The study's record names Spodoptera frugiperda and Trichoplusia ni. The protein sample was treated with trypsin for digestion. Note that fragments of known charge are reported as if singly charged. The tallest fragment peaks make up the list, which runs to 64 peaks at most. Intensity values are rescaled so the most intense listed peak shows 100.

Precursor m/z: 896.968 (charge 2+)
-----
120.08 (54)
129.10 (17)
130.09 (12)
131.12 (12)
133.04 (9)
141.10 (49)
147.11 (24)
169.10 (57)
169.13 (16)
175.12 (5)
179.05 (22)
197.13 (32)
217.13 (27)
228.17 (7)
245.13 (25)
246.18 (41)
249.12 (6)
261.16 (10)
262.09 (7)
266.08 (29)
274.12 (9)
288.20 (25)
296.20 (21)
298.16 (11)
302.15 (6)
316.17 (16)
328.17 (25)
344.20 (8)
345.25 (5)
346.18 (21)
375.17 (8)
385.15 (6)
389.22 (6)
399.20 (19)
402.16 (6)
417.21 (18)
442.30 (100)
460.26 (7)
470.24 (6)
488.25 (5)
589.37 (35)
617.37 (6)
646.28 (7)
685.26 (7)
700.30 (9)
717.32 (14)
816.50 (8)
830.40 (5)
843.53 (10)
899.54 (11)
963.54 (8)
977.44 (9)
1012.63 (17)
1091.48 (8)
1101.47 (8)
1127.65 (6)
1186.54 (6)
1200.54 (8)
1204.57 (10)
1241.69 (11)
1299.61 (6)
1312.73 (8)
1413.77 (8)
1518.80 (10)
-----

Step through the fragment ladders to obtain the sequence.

Precursor m/z 896.968, charge 2+, neutral mass 1791.921 Da.

From a start of water plus a proton (19.018), the y ions read from the C-terminal end:
y1 147.11: +128.09 = K
y2 246.18: +99.07 = V
y3 345.25: +99.07 = V
y4 442.30: +97.05 = P
y5 589.37: +147.07 = F
y7 816.50: +227.13 = perhaps A + R, or L/I + N, or Q + V (order unknown)
y8 963.54: +147.04 = M(+15.99)
Whole peptide (MH+) minus the last y ion: 829.39 = an unread stretch

From a start of one proton (1.007), the b ions read from the N-terminal end:
b2 169.10: +168.09 = perhaps A + P (order unknown)
b3 316.17: +147.07 = F
b4 417.21: +101.04 = T
b5 488.25: +71.04 = A
b7 717.32: +229.07 = perhaps D + N (order unknown)
b8 830.40: +113.08 = L/I
b9 977.44: +147.04 = M(+15.99)
b10 1091.48: +114.04 = N
b11 1204.57: +113.09 = L/I

What the steps support is [gap 168.09]FTA[gap 229.07]LM(ox)NLFPVVK; they leave the rest open. Mass does not tell L from I, so L stands for either.

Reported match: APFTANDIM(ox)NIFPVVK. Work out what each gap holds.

168.09 Da is AP, whose residues add up to 168.090.
229.07 Da is ND, whose residues add up to 229.070.
Whole peptide: calculated 1791.923 Da, measured 1791.921.

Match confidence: very high, 98%
Ions assigned: 442.30 y(4)+; 169.10 b(2)+; 120.08 imm. F; 141.10 a(2)+; 246.18 y(2)+; 589.37 y(5)+; 197.13 internal-PV; 217.13 internal-PF-CO; 245.13 internal-PF; 328.17 internal-PFT-H2O; 147.11 y(1)+; 346.18 internal-PFT; 296.20 internal-PVV; 399.20 b(4)-H2O+; 417.21 b(4)+; 1012.63 y(9)-CH4SO+; 129.10 y(1)-H2O+; 169.13 internal-PV-CO; 316.17 b(3)+; 717.32 b(7)+; 130.09 y(1)-NH3+; 1241.69 y(11)-CH4SO+; 899.54 y(8)-CH4SO+; 298.16 b(3)-H2O+; 1204.57 b(11)+; 977.44 b(9)+; 700.30 b(7)-NH3+; 344.20 internal-FPV; 1312.73 y(12)-CH4SO+; 816.50 y(7)+; 1091.48 b(10)+; 1413.77 y(13)-CH4SO+; 375.17 internal-IM(ox)N; 963.54 y(8)+; 646.28 internal-PFTAND; 228.17 y(2)-H2O+; 460.26 a(5)+; 262.09 internal-M(ox)N; 249.12 internal-FT; 470.24 b(5)-H2O+; 389.22 a(4)+; 402.16 internal-TAND; 1127.65 y(10)-CH4SO+; 488.25 b(5)+; 345.25 y(3)+; 830.40 b(8)+